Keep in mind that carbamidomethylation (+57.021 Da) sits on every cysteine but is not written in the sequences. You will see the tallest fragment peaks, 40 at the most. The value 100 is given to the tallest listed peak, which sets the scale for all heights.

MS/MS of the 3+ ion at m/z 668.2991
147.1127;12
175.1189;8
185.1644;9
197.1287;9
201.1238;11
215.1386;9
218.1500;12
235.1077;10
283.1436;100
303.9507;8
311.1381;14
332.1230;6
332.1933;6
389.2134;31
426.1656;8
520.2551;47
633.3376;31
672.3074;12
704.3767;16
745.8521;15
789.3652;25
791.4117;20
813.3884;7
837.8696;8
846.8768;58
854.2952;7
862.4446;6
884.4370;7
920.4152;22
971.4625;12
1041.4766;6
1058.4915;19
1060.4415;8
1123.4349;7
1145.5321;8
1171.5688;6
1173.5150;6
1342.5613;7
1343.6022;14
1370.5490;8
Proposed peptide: no peptide assigned
Observed mass: 2001.875 Da

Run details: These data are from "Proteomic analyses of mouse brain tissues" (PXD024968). The sample was sourced from Mus musculus. The study examines brain proteome changes in a creatine transporter (Slc6a8) knockout mouse model of creatine transporter deficiency and the effect of intranasal dodecyl creatine ester treatment. Label-free proteomics was done on cortex, hippocampus, cerebellum, brain stem and muscle from wild-type, vehicle-treated knockout and treated knockout mice (8 per group). This run set holds vehicle-treated knockout and wild-type mice. Digest: trypsin. Note that the data were acquired on Q Exactive HF with HCD fragmentation.